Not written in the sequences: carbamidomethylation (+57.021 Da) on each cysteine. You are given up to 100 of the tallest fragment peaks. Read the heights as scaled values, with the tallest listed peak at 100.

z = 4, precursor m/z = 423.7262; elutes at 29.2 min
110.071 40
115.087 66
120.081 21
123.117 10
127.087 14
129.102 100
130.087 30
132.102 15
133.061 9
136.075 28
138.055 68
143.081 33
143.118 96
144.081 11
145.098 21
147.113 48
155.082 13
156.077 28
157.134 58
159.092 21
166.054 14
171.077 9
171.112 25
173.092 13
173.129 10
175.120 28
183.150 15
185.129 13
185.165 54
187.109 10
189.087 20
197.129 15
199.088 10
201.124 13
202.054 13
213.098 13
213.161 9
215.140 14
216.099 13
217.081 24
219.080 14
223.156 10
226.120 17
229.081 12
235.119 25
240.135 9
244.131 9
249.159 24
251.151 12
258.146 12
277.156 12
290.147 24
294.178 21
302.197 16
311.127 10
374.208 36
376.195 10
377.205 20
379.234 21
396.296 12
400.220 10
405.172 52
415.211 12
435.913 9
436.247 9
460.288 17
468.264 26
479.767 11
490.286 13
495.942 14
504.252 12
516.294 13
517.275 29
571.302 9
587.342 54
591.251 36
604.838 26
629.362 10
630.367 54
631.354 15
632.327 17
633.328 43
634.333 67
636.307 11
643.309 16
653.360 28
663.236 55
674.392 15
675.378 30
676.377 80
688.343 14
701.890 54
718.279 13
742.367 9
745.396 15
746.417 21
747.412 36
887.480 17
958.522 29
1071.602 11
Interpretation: AAM(ox)PPHIAGDKPLTEK
How sure: firm
PTMs: oxidation on M3
Molecular formula: C74H122N20O23S
Backbone bonds with an ion: 11 of 15
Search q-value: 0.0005
Protein match: Flavin reductase (NADPH) (blvrb, A0A8M1N0W6)
Protein positions: 149-164
Organism: Danio rerio
Observed mass: 1690.876 Da
Termini: one end was not made by the enzyme
Residues the ladder does not order: G9-K11, T14-E15
Fragment matches: 129.10 -> y_1-H2O, 115.09 -> a_2, 701.89 -> y_13++, 587.34 -> y_5, 147.11 -> y_1, 110.07 -> imm H, 143.08 -> b_2, 130.09 -> y_1-NH3, 517.28 -> y_14+++, 958.52 -> y_9, 653.36 -> y_12++, 604.84 -> y_11++, 468.26 -> y_13+++, 294.18 -> y_5++, 377.21 -> y_3, 887.48 -> y_8, 226.12 -> b_3-CH4SO, 516.29 -> int PPHIA, 490.29 -> y_4, 258.15 -> y_2-H2O, 479.77 -> y_9++, 1071.60 -> y_10, 436.25 -> y_12+++ iso1, 435.91 -> y_12+++

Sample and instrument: The sample was sourced from Danio rerio. Experimental condition: material: gut; genotype: wild type. Cleaved with trypsin. MS instrument: Orbitrap Exploris 480 | fragmentation: HCD.